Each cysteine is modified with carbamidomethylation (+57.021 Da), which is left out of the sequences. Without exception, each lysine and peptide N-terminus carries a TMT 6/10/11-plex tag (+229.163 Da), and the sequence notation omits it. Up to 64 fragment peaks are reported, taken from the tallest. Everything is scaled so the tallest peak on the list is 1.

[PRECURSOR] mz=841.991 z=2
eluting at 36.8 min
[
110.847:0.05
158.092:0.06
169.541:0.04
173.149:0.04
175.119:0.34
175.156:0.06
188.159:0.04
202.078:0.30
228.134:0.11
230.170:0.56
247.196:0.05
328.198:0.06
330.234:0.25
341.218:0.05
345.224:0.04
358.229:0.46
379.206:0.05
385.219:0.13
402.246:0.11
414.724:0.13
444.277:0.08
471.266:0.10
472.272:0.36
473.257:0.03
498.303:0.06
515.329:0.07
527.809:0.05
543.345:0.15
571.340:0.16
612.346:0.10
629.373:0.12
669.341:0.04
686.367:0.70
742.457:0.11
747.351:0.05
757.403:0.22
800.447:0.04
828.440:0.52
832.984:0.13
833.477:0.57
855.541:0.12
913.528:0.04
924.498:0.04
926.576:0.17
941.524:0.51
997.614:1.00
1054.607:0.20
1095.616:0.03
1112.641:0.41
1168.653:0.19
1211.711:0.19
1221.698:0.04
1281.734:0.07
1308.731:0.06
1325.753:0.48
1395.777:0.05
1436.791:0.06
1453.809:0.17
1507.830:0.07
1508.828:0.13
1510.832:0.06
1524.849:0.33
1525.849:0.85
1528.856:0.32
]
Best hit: QNVDAALINIGGIR
Match confidence: 99%
Modifications: only the fixed ones
Chemical formula: C70[13C]4H128N21[15N]O22
Share of listed intensity explained: 75%
Stretches of unproven order: none
Identified fragments:
158.092: y1-NH3+
175.119: y1+
228.134: int. IN
230.170: intact tag
328.198: y3-NH3+
330.234: a1+
341.218: int. LIN
345.224: y3+
358.229: b1+
385.219: y4-NH3+
402.246: y4+
444.277: a2+
472.272: b2+
498.303: y5-NH3+
515.329: y5+
543.345: a3+
571.340: b3+
612.346: y6-NH3+
629.373: y6+
669.341: b4-NH3+
686.367: b4+
742.457: y7+
757.403: b5+
800.447: a6+
828.440: b6+
832.984: p-H2O++
833.477: p-NH3++
855.541: y8+
913.528: a7+
924.498: b7-NH3+
926.576: y9+
941.524: b7+
997.614: y10+
1054.607: b8+
1095.616: y11-NH3+
1112.641: y11+
1168.653: b9+
1211.711: y12+
1281.734: b10+
1308.731: y13-NH3+
1325.753: y13+
1395.777: b12+

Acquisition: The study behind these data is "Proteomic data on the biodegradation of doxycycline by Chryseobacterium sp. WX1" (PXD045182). Sample source (organism): Chryseobacterium sp. P567. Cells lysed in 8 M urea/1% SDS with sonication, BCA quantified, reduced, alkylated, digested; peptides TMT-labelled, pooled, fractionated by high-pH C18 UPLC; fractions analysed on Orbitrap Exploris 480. Recorded for this sample: strain: WX1; material: cells; time: 24 h; medium: doxycycline degradation medium. Protein digestion was performed with trypsin. Spectra from Orbitrap Exploris 480, fragmentation method HCD.